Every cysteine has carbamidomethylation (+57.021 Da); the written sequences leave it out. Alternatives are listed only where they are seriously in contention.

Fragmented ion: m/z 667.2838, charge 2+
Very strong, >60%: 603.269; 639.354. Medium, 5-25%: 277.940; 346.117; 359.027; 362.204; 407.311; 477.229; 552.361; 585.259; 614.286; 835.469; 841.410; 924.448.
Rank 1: NACM(+15.99)VQHDNTK
Chance of being right: 0.99
Modified residues: oxidation on M4; Formula: C51H84N18O20S2; Bonds covered: 5 of 10; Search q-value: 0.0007; Protein: Small ribosomal subunit protein uS8 (rpsH, B1XJS6); Protein positions: 16-26; Precursor neutral mass: 1332.553 Da
Ion assignments: 924.448 is y8-64 | 477.229 is y4 | 841.410 is y7 | 346.117 is b3 | 362.204 is y3 | 614.286 is y5

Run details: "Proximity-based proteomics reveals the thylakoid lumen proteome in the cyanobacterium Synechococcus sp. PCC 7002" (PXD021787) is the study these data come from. The study covers Synechococcus sp. and Picosynechococcus sp. PCC 7002. The sample: strain: PCC 7002; material: cells; medium: A+ medium, 37 °C, continuous light; treatment: biotin-phenol 2.5 mM 30 min then H2O2 10 mM 1 min (APEX2 labelling); extract: streptavidin enrichment of biotinylated proteins, on-bead trypsin digest. Proteins were proteolysed with trypsin. Data acquired on Q Exactive HF-X. Processing: isotope clusters collapsed and converted to charge 1; other peaks left as measured.